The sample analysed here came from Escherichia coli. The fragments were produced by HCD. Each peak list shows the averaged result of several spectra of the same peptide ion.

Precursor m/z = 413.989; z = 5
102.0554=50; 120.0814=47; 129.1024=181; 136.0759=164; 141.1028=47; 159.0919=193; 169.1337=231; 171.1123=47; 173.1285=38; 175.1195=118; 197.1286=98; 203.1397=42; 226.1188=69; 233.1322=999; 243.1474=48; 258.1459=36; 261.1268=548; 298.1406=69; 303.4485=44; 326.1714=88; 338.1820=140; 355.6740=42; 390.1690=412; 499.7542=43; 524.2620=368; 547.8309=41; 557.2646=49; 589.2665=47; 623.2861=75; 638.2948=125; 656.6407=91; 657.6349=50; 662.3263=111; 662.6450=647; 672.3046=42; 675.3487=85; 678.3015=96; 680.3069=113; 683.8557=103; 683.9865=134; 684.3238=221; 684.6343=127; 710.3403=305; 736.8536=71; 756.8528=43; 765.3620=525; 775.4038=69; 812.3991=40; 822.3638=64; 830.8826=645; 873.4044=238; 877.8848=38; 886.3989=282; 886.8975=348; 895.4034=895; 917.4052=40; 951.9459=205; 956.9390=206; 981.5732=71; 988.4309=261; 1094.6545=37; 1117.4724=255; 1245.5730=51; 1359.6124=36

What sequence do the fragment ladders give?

Precursor: m/z 413.989; charge: 5+; neutral mass: 2064.909 Da.

y series, reading in from the C-terminus, initial value water plus a proton (19.018):
y1 175.1195: +156.1017 = R
y2 338.1820: +163.0625 = Y
y3 524.2620: +186.0800 = W
y4 710.3403: +186.0783 = W
y5 873.4044: +163.0641 = Y
y6 988.4309: +115.0265 = D
y7 1117.4724: +129.0415 = E
y8 1245.5730: +128.1006 = K
y9 1359.6124: +114.0394 = N
Going from the last y ion to the whole peptide (MH+): 706.30 = a gap, left open

b ladder as read from the N-terminus, with a proton (1.007) as the base:
b2 261.1268: +260.1195 = possibly L/I + M(+15.99), or P + Y (order not shown)
b3 390.1690: +129.0422 = E

From b 390.1690, y 1359.6124 and the neutral mass: 317.14 = a gap, left open

From these steps alone: [260.1195]E[317.14]NKEDYWWYR.

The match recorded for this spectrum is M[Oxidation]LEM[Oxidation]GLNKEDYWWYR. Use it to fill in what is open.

The gap of 260.1195 is M[Oxidation]L, calculated 260.119.
The gap of 317.14 is M[Oxidation]GL, calculated 317.141.
Whole peptide: calculated 2064.907 Da, measured 2064.909.

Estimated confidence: secure
Fragment annotation:
- a2, 233.1322
- b2, 261.1268
- y11(2+), 765.3620
- b3, 390.1690
- y3, 524.2620
- y4, 710.3403
- y6, 988.4309
- y7, 1117.4724
- y5, 873.4044
- W immonium, 159.0919
- Y immonium, 136.0759
- y2, 338.1820
- y1, 175.1195
- y9(2+), 680.3069
- b2-CH4SO, 197.1286
- b3-CH4SO, 326.1714
- y8(2+), 623.2861
- y10(2+), 736.8536
- y8, 1245.5730
- E immonium, 102.0554
- internal NK, 243.1474
- internal GL, 171.1123
- y11-NH3(2+), 756.8528
- y4(2+), 355.6740
- internal KE, 258.1459
- y9, 1359.6124